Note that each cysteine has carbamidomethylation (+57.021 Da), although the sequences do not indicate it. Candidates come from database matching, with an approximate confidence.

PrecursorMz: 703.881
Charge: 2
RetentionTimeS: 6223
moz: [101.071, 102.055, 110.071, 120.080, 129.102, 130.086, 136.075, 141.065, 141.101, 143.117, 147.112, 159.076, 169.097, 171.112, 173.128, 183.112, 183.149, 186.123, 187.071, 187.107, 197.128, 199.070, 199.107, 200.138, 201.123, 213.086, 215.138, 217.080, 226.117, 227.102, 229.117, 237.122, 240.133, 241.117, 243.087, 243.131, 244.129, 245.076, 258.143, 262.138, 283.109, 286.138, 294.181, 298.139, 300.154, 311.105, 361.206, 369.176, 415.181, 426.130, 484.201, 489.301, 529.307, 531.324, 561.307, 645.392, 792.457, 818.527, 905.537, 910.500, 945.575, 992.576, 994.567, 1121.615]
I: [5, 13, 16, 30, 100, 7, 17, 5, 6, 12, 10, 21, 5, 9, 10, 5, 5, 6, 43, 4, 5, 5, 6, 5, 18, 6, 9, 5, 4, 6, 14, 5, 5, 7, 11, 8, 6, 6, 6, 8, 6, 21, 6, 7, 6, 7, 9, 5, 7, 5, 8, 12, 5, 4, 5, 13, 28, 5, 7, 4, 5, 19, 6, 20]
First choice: DAVESIFGVKVDK
Estimated confidence: 0.99
Formula: C63H103N15O21
Theoretical neutral mass: 1405.7453 Da
Share of listed intensity explained: 69%
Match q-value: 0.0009
Taxon: Bacillus subtilis
Precursor neutral mass: 1405.747 Da
Residues whose order the peaks leave open: D1-A2, G8-V9
Peaks accounted for: 129.102: y1-H2O, 187.071: b2, 120.080: F immonium, 792.457: y7, 159.076: a2, 286.138: b3, 1121.615: y10, 992.576: y9, 201.123: SI internal, 229.117: VE internal, 102.055: E immonium, 645.392: y6, 489.301: y4, 143.117: AV-CO internal, 173.128: SI-CO internal, 147.112: y1, 171.112: AV internal, 361.206: y3, 484.201: b5-H2O, 262.138: y2, 415.181: b4, 905.537: y8, 130.086: y1-NH3, 244.129: y2-H2O, 258.143: a3, 300.154: AVE internal, 183.112: SI-H2O internal, 199.070: ES-H2O internal, 561.307: y10++, 217.080: ES internal

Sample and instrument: The biological source of the sample is Bacillus subtilis subsp. subtilis str. 168. The protease here was trypsin. Fragment ions were generated by HCD.